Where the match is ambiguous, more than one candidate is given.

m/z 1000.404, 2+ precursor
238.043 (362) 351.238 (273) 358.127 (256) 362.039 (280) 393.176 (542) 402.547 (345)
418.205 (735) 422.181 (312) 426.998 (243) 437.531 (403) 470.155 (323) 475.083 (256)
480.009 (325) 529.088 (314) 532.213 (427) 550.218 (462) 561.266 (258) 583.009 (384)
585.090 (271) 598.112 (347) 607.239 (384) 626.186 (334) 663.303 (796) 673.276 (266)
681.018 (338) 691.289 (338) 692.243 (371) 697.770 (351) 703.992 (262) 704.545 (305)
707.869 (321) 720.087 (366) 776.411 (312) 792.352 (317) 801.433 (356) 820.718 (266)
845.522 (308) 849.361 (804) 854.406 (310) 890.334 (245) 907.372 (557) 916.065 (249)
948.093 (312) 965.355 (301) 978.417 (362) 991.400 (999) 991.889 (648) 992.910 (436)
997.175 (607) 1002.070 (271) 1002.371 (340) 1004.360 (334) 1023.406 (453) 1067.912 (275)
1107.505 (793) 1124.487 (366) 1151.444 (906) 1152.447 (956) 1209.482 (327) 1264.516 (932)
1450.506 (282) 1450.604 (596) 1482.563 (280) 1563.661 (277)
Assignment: FSGEEGEIEDDESGTENR
Confidence in the match: 0.99
Molecular formula: C79H118N22O39 | Share of listed intensity explained: 38% | Bonds covered: 9 of 17 | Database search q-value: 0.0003 | Protein: Thyroid hormone receptor-associated protein 3 (THRAP3, Q9Y2W1) | Residues: 927-944 | Species: Homo sapiens | Residues the ladder does not order: F1-E5, S13-T15, E16-R18
Ion assignments:
y(3) 418.205
y(6) 663.303
y(7) 792.352
y(8) 907.372
y(10) 1151.444
y(11) 1264.516
y(13) 1450.604
b(5) 550.218
b(6) 607.239
b(8) 849.361
b(9) 978.417
y(8)-17 890.334
b(5)-18 532.213
precursor-18^2 991.400
precursor-17^2 991.889
y(10) iso1 1152.447

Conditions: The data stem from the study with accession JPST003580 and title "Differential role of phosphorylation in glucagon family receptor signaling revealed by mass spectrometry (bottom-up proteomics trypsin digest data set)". The origin of the sample is Homo sapiens. The sample: strain: FreeStyle 293-F; material: cells; treatment: vehicle (DMSO); time: 10 min. Digestion enzyme: trypsin.